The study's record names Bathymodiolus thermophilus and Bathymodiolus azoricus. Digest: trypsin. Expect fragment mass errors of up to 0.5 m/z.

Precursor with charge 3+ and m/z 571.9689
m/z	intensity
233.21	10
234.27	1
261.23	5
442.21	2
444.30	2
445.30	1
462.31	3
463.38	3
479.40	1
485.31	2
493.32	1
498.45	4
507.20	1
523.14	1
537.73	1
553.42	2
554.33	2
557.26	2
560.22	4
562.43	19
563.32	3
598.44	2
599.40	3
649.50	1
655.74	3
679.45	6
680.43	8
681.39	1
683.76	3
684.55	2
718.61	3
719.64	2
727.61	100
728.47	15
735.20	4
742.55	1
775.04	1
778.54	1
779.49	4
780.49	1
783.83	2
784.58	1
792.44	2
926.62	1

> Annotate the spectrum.
y12++ (598.44), y15++ +SGN (727.61), b2 +FI (261.23), a2 (233.21)

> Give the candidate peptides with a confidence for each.
FISGNGGAQHIVSDALK
Match confidence: confident, 99%
Lower-ranked matches: none close

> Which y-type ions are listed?
y12 and y15.

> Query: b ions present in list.
b2.

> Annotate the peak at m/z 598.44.
The identity of the m/z 598.44 peak is y12++: the last 12 residues (GGAQHIVSDALK), charge 2+.